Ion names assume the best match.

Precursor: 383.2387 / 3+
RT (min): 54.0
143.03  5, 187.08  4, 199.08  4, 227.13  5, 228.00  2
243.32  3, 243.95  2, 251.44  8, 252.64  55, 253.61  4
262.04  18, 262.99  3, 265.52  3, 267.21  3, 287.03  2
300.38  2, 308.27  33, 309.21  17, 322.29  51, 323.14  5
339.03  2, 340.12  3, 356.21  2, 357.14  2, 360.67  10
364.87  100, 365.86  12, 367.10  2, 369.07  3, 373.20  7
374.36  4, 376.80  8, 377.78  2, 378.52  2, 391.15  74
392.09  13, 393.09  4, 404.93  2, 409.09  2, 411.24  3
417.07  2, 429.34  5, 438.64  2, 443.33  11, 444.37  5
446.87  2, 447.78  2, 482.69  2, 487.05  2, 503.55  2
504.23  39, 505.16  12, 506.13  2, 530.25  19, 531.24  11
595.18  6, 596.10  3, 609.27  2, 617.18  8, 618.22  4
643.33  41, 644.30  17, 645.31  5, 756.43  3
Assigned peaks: 262.04 = y2, 391.15 = y3, 504.23 = y4, 252.64 = y4++, 617.18 = y5, 530.25 = b4, 643.33 = b5, 322.29 = b5++, 756.43 = b6, 443.33 = b7++, 373.20 = y3-H2O, 376.80 = precursor-H2O+++, 392.09 = y3 isotope, 505.16 = y4 isotope, 618.22 = y5 isotope, 644.30 = b5 isotope
Proposed peptide: FRLILIESR selected as M+1
Posterior probability: 90%
Alternative assignments: nothing close
Modified residues: none | Elemental formula: C53H91N15O13 | Backbone bonds with an ion: 4 of 8 | Neutral mass: 1146.694 Da (M+1 peak) | Order taken from the database: F1-I4, S8-R9

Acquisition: Conditions of this sample: material: liver. The protease here was trypsin. MS/MS fragmentation: CID. MS2 resolution: low (0.5 m/z tolerance).